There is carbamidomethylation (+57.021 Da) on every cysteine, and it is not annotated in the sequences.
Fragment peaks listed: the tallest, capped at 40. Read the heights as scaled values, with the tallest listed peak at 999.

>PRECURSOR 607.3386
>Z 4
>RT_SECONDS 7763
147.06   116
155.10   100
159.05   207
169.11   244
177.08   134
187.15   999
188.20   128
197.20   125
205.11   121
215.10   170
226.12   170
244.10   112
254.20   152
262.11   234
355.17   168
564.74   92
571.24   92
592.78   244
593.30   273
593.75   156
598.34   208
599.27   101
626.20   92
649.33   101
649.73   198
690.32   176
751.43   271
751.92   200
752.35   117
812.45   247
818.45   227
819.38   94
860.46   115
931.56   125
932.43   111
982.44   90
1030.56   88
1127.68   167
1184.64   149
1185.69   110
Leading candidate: TIDKPAWLGFLGPVIKAEVEDK
Conf.: 99%
Modifications: none | Elemental formula: C114H180N26O32 | Calculated monoisotopic mass: 2425.3257 Da | Matched intensity: 64% | Cleavages seen: 14 of 21 | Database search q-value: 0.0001 | Neutral mass: 2425.325 Da | Residues whose order the peaks leave open: T1-I2, D3-A6, A17-E20
Assigned peaks: 147.06 y1, 262.11 y2, 690.32 y6, 818.45 y7, 931.56 y8, 1030.56 y9, 1127.68 y10, 1184.64 y11, 593.30 y11²⁺, 649.33 y12²⁺, 751.43 y14²⁺, 215.10 b2, 626.20 b6, 812.45 b7, 982.44 b9, 244.10 y2-H2O, 197.20 b2-H2O, 187.15 a2, 598.34 a6, 860.46 b16-NH3²⁺ or b16-H2O²⁺, 159.05 W immonium, 819.38 y7 isotope, 1185.69 y11 isotope

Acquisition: Species of origin: Mus musculus. Enzymatic digestion was performed using trypsin. Fragment m/z values are accurate only to about 0.5.